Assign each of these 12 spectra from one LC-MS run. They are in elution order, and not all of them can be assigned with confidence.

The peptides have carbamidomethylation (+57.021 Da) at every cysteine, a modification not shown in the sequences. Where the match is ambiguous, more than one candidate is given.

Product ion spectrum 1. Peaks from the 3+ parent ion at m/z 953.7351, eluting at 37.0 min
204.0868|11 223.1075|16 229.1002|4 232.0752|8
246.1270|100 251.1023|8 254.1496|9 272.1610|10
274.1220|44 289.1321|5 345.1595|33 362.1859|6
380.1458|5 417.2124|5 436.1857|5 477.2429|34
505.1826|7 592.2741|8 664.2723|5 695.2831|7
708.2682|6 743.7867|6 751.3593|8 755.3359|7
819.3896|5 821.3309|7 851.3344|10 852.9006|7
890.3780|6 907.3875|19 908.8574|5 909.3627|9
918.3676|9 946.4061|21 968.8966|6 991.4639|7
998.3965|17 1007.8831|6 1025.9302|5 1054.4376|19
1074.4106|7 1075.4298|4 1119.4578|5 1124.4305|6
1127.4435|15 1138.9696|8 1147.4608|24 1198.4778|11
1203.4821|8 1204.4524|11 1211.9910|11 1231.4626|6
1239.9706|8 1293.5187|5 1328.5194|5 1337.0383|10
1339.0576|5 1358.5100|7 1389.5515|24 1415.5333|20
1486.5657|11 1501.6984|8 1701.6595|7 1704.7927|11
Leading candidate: ALSYEGEGNTGTCKPGCEPNANNCEK as its M+2 isotope
ID confidence: firm
Peak annotations: 254.1496 [b(3)-H2O] | 272.1610 [b(3)] | 380.1458 [internal-SYE] | 417.2124 [b(4)-H2O] | 436.1857 [y(3)] | 664.2723 [y(5)] | 695.2831 [y(12)^2] | 909.3627 [y(16)-H2O^2] | 918.3676 [y(16)^2] | 946.4061 [y(8)] | 968.8966 [y(17)^2] | 1025.9302 [y(18)^2] | 1054.4376 [y(19)^2] | 1075.4298 [y(9)] | 1138.9696 [y(21)-NH3^2] | 1147.4608 [y(21)^2] | 1203.4821 [y(22)-NH3^2] | 1211.9910 [y(22)^2] | 1293.5187 [y(23)^2] | 1328.5194 [y(24)-NH3^2] | 1337.0383 [y(24)^2] | 1389.5515 [y(12)]

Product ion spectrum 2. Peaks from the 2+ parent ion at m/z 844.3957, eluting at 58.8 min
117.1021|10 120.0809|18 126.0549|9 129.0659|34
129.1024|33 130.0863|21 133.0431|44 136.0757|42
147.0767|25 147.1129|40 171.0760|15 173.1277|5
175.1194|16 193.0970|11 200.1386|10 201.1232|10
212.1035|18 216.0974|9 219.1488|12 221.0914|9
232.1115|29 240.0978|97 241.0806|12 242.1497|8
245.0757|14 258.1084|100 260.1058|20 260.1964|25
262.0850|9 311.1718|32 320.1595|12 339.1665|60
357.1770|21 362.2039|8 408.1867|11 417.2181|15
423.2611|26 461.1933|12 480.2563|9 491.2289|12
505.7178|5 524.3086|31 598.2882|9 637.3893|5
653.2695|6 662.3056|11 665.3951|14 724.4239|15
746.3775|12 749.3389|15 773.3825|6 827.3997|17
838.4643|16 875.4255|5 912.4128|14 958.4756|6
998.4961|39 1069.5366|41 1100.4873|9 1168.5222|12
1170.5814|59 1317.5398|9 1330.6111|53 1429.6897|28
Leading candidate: EQVCTACNSLTYLK as its M+1 isotope
ID confidence: firm
Taxon: Giardia intestinalis
Peak annotations: 129.1024 [y(1)-H2O] | 130.0863 [y(1)-NH3] | 133.0431 [immonium C(cam)] | 136.0757 [immonium Y] | 147.1129 [y(1)] | 173.1277 [internal-SL-CO] | 201.1232 [internal-SL] | 232.1115 [internal-VC-CO] | 240.0978 [b(2)-H2O] | 241.0806 [b(2)-NH3] | 258.1084 [b(2)] | 260.1058 [internal-VC] | 260.1964 [y(2)] | 262.0850 [internal-CT] | 339.1665 [b(3)-H2O] | 357.1770 [b(3)] | 423.2611 [y(3)] | 524.3086 [y(4)] | 637.3893 [y(5)] | 724.4239 [y(6)] | 838.4643 [y(7)] | 998.4961 [y(8)] | 1069.5366 [y(9)] | 1170.5814 [y(10)] | 1330.6111 [y(11)] | 1429.6897 [y(12)]

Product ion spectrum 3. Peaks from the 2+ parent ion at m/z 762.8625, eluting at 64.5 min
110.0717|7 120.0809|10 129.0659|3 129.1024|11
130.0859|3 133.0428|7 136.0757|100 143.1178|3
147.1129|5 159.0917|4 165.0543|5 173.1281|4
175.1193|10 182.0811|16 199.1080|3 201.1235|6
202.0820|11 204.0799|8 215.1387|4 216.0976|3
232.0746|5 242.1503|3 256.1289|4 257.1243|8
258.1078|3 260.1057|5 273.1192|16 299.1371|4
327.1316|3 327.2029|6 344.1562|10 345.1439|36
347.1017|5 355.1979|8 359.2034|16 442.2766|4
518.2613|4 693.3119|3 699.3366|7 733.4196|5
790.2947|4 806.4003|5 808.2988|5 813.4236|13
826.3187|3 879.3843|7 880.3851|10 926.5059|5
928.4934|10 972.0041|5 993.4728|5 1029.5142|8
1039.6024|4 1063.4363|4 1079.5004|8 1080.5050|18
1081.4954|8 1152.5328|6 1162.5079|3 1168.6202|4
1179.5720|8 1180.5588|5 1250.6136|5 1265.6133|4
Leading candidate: SNAAVSIFEEDPSR as its M+3 isotope
ID confidence: fair
Peak annotations: 120.0809 [immonium F] | 175.1193 [y(1)] | 202.0820 [b(2)] | 273.1192 [b(3)] | 327.1316 [b(4)-NH3] | 344.1562 [b(4)] | 359.2034 [y(3)] | 879.3843 [y(7)] | 880.3851 [y(7) iso1] | 1079.5004 [y(9)] | 1080.5050 [y(9) iso1]

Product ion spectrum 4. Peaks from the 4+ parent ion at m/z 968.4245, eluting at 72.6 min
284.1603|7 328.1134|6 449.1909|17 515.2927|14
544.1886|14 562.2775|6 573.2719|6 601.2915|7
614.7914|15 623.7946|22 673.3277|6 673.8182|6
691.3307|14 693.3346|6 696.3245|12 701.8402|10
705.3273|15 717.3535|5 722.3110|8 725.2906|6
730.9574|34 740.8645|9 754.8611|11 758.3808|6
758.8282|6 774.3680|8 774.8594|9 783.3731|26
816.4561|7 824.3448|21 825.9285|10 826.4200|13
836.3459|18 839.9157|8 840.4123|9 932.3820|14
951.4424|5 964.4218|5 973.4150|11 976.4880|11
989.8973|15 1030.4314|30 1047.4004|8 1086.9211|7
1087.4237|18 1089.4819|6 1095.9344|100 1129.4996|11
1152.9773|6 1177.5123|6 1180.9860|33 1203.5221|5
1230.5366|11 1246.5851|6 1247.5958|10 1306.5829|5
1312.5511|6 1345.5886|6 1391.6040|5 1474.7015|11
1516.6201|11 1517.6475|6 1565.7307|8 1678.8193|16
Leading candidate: YPNTQLYAHGTYVGLPDDTDMGNSEVGHNCIGCGR as its M+2 isotope
ID confidence: firm
Taxon: Giardia intestinalis
Peak annotations: 328.1134 [internal-PDD] | 449.1909 [y(4)] | 544.1886 [internal-PDDTD] | 562.2775 [y(5)] | 573.2719 [b(10)^2] | 614.7914 [b(11)-H2O^2] | 623.7946 [b(11)^2] | 696.3245 [b(12)-H2O^2] | 705.3273 [b(12)^2] | 717.3535 [b(6)] | 722.3110 [y(6)] | 730.9574 [y(20)^3] | 754.8611 [b(13)^2] | 758.8282 [y(14)^2] | 774.3680 [b(14)-H2O^2] | 774.8594 [b(14)-NH3^2] | 783.3731 [b(14)^2] | 824.3448 [y(15)^2] | 836.3459 [y(7)] | 839.9157 [b(15)^2] | 840.4123 [b(15)^2 iso1] | 932.3820 [y(17)^2] | 951.4424 [b(8)] | 973.4150 [y(8)] | 989.8973 [y(18)^2] | 1030.4314 [y(9)] | 1047.4004 [y(19)^2] | 1086.9211 [y(20)-H2O^2] | 1087.4237 [y(20)-NH3^2] | 1095.9344 [y(20)^2] | 1129.4996 [y(10)] | 1180.9860 [y(22)^2] | 1203.5221 [y(33)^3] | 1230.5366 [y(23)^2] | 1246.5851 [b(11)] | 1247.5958 [b(11) iso1] | 1345.5886 [y(12)] | 1516.6201 [y(14)] | 1565.7307 [b(14)] | 1678.8193 [b(15)]

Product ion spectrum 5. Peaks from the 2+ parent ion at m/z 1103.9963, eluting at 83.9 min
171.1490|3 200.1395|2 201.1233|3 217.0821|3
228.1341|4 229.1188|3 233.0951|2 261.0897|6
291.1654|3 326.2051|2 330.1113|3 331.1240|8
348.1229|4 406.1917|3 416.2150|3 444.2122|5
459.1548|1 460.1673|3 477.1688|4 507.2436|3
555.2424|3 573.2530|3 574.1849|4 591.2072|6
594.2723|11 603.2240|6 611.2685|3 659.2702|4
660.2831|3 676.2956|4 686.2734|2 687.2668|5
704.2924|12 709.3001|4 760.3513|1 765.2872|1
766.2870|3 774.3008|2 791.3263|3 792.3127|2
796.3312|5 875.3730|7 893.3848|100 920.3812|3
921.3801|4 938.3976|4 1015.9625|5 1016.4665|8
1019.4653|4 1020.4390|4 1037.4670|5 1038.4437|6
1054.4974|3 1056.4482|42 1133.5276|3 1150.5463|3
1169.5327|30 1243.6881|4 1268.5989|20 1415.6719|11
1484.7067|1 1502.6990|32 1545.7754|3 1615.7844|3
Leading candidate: MESENISFVLYPSDSTDSGK as its M+1 isotope
ID confidence: firm
Taxon: Giardia intestinalis
Peak annotations: 200.1395 [internal-NI-CO] | 201.1233 [internal-IS] | 217.0821 [internal-ES] | 228.1341 [internal-NI] | 233.0951 [a(2)] | 261.0897 [b(2)] | 291.1654 [y(3)] | 330.1113 [b(3)-H2O] | 331.1240 [internal-SEN] | 348.1229 [b(3)] | 406.1917 [y(4)] | 444.2122 [internal-SENI] | 459.1548 [b(4)-H2O] | 460.1673 [internal-ESEN] | 477.1688 [b(4)] | 507.2436 [y(5)] | 574.1849 [b(5)-NH3] | 591.2072 [b(5)] | 594.2723 [y(6)] | 603.2240 [internal-PSDSTD] | 676.2956 [a(6)] | 687.2668 [b(6)-NH3] | 704.2924 [b(6)] | 709.3001 [y(7)] | 774.3008 [b(7)-NH3] | 791.3263 [b(7)] | 796.3312 [y(8)] | 875.3730 [y(9)-H2O] | 893.3848 [y(9)] | 920.3812 [b(8)-H2O] | 921.3801 [b(8)-H2O iso1] | 938.3976 [b(8)] | 1020.4390 [b(9)-NH3] | 1037.4670 [b(9)] | 1038.4437 [y(10)-H2O] | 1056.4482 [y(10)] | 1133.5276 [b(10)-NH3] | 1150.5463 [b(10)] | 1169.5327 [y(11)] | 1268.5989 [y(12)] | 1415.6719 [y(13)] | 1502.6990 [y(14)] | 1615.7844 [y(15)]

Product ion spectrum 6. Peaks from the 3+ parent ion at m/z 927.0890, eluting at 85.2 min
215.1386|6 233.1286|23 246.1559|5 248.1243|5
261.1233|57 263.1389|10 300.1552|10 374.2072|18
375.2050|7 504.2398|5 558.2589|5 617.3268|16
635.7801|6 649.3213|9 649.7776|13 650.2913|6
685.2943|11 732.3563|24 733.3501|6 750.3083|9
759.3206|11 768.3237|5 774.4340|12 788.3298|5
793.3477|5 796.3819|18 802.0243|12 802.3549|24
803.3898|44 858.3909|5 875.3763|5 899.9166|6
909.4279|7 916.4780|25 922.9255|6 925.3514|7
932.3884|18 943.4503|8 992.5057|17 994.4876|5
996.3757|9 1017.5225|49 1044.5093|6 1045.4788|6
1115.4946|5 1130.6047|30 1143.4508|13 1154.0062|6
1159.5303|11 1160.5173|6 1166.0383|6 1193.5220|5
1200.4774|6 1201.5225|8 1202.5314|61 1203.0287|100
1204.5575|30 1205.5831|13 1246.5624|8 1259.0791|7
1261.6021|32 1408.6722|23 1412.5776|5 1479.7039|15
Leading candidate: YPIPGENCETHAFGPDSMGCVGLLR as its M+2 isotope
ID confidence: good
Taxon: Giardia intestinalis
Peak annotations: 233.1286 [a(2)] | 261.1233 [b(2)] | 374.2072 [b(3)] | 649.7776 [b(11)^2] | 685.2943 [b(12)^2] | 750.3083 [b(13)-NH3^2] | 774.4340 [y(7)] | 802.0243 [y(22)^3] | 802.3549 [y(22)^3 iso1] | 992.5057 [y(9)] | 1154.0062 [y(21)^2] | 1193.5220 [y(22)-H2O^2] | 1202.5314 [y(22)^2] | 1203.0287 [y(22)^2 iso1] | 1259.0791 [y(23)^2] | 1261.6021 [y(12)] | 1408.6722 [y(13)] | 1479.7039 [y(14)]

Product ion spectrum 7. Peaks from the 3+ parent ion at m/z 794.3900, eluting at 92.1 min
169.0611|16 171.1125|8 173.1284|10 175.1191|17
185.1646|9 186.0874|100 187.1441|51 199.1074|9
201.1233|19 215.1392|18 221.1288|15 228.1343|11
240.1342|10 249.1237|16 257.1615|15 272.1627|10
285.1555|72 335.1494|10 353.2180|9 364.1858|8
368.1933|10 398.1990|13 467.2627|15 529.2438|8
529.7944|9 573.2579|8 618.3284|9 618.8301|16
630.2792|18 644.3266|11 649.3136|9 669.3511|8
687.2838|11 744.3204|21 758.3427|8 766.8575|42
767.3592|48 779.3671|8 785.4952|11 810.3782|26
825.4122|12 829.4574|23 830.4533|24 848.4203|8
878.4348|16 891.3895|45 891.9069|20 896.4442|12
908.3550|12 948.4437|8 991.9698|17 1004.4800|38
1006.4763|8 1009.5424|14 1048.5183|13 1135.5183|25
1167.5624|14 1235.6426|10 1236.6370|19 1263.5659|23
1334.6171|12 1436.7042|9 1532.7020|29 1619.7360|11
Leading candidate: ANVLSLYSPTAQMIFNGTHCR as its M+1 isotope
ID confidence: firm
Taxon: Giardia intestinalis
Peak annotations: 169.0611 [b(2)-NH3] | 171.1125 [internal-PT-CO] | 173.1284 [internal-LS-CO] | 175.1191 [y(1)] | 186.0874 [b(2)] | 199.1074 [internal-PT] | 201.1233 [internal-LS] | 257.1615 [a(3)] | 285.1555 [b(3)] | 335.1494 [y(2)] | 364.1858 [internal-SLY] | 467.2627 [b(5)-H2O] | 529.2438 [internal-PTAQM] | 573.2579 [y(4)] | 630.2792 [y(5)] | 744.3204 [y(6)] | 758.3427 [y(13)-NH3^2] | 766.8575 [y(13)^2] | 767.3592 [y(13)^2 iso1] | 810.3782 [y(14)^2] | 830.4533 [b(8)-H2O] | 891.3895 [y(7)] | 891.9069 [y(15)^2] | 948.4437 [y(16)^2] | 991.9698 [y(17)^2] | 1004.4800 [y(8)] | 1048.5183 [y(18)^2] | 1135.5183 [y(9)] | 1263.5659 [y(10)] | 1334.6171 [y(11)] | 1532.7020 [y(13)] | 1619.7360 [y(14)]

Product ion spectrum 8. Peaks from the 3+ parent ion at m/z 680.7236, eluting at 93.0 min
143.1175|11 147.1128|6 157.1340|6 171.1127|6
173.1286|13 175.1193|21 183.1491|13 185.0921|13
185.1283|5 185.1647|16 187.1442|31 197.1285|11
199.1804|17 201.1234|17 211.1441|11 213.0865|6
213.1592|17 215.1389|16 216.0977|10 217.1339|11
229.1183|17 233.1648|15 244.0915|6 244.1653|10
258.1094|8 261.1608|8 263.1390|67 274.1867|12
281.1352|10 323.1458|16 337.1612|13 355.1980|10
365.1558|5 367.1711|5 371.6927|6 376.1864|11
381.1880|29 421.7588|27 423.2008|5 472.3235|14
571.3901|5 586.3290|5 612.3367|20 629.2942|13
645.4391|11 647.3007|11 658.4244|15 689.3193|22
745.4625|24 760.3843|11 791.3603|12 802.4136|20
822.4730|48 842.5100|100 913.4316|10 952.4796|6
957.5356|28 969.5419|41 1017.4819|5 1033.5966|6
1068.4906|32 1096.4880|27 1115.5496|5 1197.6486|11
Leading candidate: KLSPDAPIFIDPSSVAILR as its M+1 isotope
ID confidence: firm
Taxon: Giardia intestinalis
Peak annotations: 175.1193 [y(1)] | 355.1980 [b(7)^2] | 376.1864 [internal-FID] | 421.7588 [y(8)^2] | 472.3235 [y(4)] | 571.3901 [y(5)] | 612.3367 [b(6)] | 658.4244 [y(6)] | 745.4625 [y(7)] | 822.4730 [b(8)] | 842.5100 [y(8)] | 957.5356 [y(9)] | 969.5419 [b(9)] | 1197.6486 [b(11)]

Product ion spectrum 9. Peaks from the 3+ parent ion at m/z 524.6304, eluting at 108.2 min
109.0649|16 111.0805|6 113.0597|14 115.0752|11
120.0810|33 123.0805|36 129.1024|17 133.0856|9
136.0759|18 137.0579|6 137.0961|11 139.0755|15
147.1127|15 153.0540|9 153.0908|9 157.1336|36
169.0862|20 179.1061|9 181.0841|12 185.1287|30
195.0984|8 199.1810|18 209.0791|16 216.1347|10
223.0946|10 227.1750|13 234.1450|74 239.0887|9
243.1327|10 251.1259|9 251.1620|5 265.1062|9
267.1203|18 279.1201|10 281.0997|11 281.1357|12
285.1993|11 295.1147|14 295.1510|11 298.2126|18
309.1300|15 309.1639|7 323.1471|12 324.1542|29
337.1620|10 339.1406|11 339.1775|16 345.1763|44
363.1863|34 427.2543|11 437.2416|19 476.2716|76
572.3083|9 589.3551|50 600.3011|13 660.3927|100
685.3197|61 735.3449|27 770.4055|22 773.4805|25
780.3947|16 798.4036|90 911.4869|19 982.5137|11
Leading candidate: YPTPPELLAIIESK as its M+1 isotope
ID confidence: firm
Taxon: Giardia intestinalis
Peak annotations: 109.0649 [y(2)-NH3^2] | 129.1024 [y(1)-H2O] | 136.0759 [immonium Y] | 147.1127 [y(1)] | 157.1336 [internal-LA-CO] | 185.1287 [internal-LA] | 199.1810 [internal-LL-CO] | 216.1347 [y(2)-H2O] | 227.1750 [internal-LL] | 234.1450 [y(2)] | 243.1327 [internal-EL] | 298.2126 [internal-LLA] | 324.1542 [internal-PPE] | 345.1763 [y(3)-H2O] | 363.1863 [y(3)] | 427.2543 [internal-ELLA] | 437.2416 [internal-PPEL] | 476.2716 [y(4)] | 589.3551 [y(5)] | 660.3927 [y(6)] | 685.3197 [b(6)] | 770.4055 [a(7)] | 773.4805 [y(7)] | 780.3947 [b(7)-H2O] | 798.4036 [b(7)] | 911.4869 [b(8)]

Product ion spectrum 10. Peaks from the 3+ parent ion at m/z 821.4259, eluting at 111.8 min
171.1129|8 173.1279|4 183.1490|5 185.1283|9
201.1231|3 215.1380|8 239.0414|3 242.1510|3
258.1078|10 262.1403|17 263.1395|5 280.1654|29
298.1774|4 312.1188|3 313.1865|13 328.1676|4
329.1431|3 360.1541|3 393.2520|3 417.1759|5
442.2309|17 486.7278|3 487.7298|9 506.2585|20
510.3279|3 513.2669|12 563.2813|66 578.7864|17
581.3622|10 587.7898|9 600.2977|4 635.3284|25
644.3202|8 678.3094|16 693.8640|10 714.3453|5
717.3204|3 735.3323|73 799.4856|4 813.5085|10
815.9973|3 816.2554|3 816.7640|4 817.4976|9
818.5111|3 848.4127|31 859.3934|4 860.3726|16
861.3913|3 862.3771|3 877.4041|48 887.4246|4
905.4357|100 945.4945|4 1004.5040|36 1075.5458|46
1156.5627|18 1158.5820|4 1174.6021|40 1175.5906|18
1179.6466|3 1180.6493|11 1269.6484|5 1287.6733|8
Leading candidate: ALQEASNYPLSIVAVGLGDGPFDK as its M+1 isotope
ID confidence: firm
Peak annotations: 171.1129 [internal-VA] | 173.1279 [internal-LS-CO] | 185.1283 [b(2)] | 201.1231 [internal-LS] | 242.1510 [internal-LQ] | 258.1078 [internal-QE] | 262.1403 [y(2)] | 280.1654 [internal-PLS-H2O] | 298.1774 [internal-PLS] | 313.1865 [b(3)] | 329.1431 [internal-QEA] | 360.1541 [internal-PFD] | 417.1759 [internal-DGPF] | 442.2309 [b(4)] | 506.2585 [y(4)] | 510.3279 [internal-PLSIV] | 513.2669 [b(5)] | 563.2813 [y(5)] | 581.3622 [internal-PLSIVA] | 600.2977 [b(6)] | 678.3094 [y(6)] | 714.3453 [b(7)] | 717.3204 [y(7)-H2O] | 735.3323 [y(7)] | 848.4127 [y(8)] | 859.3934 [b(8)-H2O] | 860.3726 [b(8)-NH3] | 877.4041 [b(8)] | 887.4246 [y(9)-H2O] | 905.4357 [y(9)] | 1004.5040 [y(10)] | 1075.5458 [y(11)] | 1156.5627 [b(11)-H2O] | 1174.6021 [y(12)] | 1269.6484 [b(12)-H2O]

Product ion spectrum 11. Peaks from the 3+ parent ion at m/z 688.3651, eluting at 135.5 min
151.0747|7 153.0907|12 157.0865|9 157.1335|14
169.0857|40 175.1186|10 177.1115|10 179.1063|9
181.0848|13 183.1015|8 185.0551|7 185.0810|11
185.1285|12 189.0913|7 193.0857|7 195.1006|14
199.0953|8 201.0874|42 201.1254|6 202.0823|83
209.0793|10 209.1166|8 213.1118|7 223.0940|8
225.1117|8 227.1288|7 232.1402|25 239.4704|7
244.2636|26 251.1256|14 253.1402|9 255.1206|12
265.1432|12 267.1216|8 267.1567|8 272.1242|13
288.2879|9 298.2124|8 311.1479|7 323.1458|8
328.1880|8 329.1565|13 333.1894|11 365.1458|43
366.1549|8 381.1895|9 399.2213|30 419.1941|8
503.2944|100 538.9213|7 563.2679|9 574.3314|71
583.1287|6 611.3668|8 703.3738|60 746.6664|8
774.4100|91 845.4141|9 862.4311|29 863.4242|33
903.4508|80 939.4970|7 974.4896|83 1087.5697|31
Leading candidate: SNYVDIVAILAEAEAGLTGR as its M+1 isotope
ID confidence: firm
Taxon: Giardia intestinalis
Peak annotations: 157.1335 [internal-AI-CO] | 175.1186 [y(1)] | 185.0551 [b(2)-NH3] | 185.1285 [internal-AI] | 201.0874 [internal-AE] | 202.0823 [b(2)] | 232.1402 [y(2)] | 272.1242 [internal-AEA] | 298.2124 [internal-AIL] | 328.1880 [internal-VDI] | 333.1894 [y(3)] | 365.1458 [b(3)] | 399.2213 [internal-DIVA] | 503.2944 [y(5)] | 574.3314 [y(6)] | 703.3738 [y(7)] | 774.4100 [y(8)] | 862.4311 [b(8)] | 903.4508 [y(9)] | 974.4896 [y(10)] | 1087.5697 [y(11)]

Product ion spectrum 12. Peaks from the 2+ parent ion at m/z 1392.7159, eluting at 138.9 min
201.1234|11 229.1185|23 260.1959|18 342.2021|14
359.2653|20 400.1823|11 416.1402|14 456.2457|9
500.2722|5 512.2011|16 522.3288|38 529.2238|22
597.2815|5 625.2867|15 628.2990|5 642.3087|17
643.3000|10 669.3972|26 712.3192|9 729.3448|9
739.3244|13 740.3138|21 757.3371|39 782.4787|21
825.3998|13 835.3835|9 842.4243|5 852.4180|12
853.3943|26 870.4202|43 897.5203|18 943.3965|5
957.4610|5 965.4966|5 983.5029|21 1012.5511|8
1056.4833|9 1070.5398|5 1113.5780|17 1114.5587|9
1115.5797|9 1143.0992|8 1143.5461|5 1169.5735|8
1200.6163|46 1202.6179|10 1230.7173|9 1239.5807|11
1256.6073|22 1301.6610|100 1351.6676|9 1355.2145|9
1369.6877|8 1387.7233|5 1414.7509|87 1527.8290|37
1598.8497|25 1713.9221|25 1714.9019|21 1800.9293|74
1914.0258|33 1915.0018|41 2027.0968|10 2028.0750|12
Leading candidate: DIINGDELLSDAIITSTDDLFYVIK as its M+1 isotope
ID confidence: firm
Taxon: Giardia intestinalis
Peak annotations: 201.1234 [a(2)] | 229.1185 [b(2)] | 260.1959 [y(2)] | 342.2021 [b(3)] | 359.2653 [y(3)] | 400.1823 [internal-INGD] | 416.1402 [internal-NGDE] | 456.2457 [b(4)] | 522.3288 [y(4)] | 628.2990 [b(6)] | 669.3972 [y(5)] | 729.3448 [a(7)] | 739.3244 [b(7)-H2O] | 740.3138 [b(7)-NH3] | 757.3371 [b(7)] | 782.4787 [y(6)] | 842.4243 [a(8)] | 852.4180 [b(8)-H2O] | 853.3943 [b(8)-NH3] | 870.4202 [b(8)] | 897.5203 [y(7)] | 965.4966 [b(9)-H2O] | 983.5029 [b(9)] | 1070.5398 [b(10)] | 1113.5780 [y(9)] | 1200.6163 [y(10)] | 1239.5807 [b(12)-NH3] | 1256.6073 [b(12)] | 1301.6610 [y(11)] | 1351.6676 [b(13)-H2O] | 1369.6877 [b(13)] | 1414.7509 [y(12)] | 1527.8290 [y(13)] | 1598.8497 [y(14)] | 1800.9293 [y(16)] | 1914.0258 [y(17)] | 2027.0968 [y(18)]

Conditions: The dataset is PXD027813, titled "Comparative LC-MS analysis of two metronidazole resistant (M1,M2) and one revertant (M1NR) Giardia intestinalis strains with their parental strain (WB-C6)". Sample source (organism): Giardia lamblia ATCC 50803. Trophozoites grown to 80% confluence in TYI-S-33, PBS-washed pellets lysed in octyl glucopyranoside/6 M urea, reduced, alkylated, on-filter trypsin digest; label-free 150 min C18 reversed-phase gradient on Q Exactive Plus Orbitrap. Sample details: material: trophozoite cells; medium: TYI-S-33; strain: WB-C6; genotype: parental, metronidazole sensitive. Digestion was done with trypsin. Measured on Q Exactive Plus (HCD).